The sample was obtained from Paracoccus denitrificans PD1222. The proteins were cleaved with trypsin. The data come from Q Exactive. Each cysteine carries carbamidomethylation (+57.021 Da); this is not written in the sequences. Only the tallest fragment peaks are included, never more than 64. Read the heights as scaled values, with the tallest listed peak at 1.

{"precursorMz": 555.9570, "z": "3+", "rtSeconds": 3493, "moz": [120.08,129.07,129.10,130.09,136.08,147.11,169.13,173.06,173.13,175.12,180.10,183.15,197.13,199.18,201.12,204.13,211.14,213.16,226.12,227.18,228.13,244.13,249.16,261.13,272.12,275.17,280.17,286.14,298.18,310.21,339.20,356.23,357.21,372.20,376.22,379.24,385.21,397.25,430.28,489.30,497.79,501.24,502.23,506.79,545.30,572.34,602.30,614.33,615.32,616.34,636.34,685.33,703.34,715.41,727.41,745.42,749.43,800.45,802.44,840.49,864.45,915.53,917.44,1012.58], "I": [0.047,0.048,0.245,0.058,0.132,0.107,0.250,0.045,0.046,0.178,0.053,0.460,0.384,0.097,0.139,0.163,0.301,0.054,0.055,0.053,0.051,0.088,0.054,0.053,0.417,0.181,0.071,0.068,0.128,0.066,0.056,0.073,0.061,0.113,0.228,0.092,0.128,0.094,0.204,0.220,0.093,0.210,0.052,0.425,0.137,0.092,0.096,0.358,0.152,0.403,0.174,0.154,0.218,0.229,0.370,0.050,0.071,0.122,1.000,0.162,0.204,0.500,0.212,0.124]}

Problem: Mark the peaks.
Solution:
- 211.14: b2-NH3
- 129.10: y1-H2O
- 376.22: y4
- 489.30: y5
- 703.34: b6
- 917.44: b8
- 864.45: y8
- 275.17: y3
- 636.34: y6
- 204.13: y2
- 685.33: b6-H2O
- 800.45: y8-CH4SO
- 147.11: y1
- 602.30: b5
- 572.34: y6-CH4SO
- 356.23: b3
- 749.43: y7
- 130.09: y1-NH3
- 339.20: b3-NH3
- 180.10: y4-NH3(2+)

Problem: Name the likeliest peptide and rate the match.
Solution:
#1 KVQMDTVDLM[+15.9949]LTAGK [confident]
Further peaks fit a co-eluting peptide: VPLSVADAAIR/2 at m/z 556.33, with y1 175.12, b2 197.13, b3 310.21, b4 397.25, y4 430.28, y5 545.30, y6 616.34, y7 715.41, y8 802.44, y9 915.53, y10 1012.58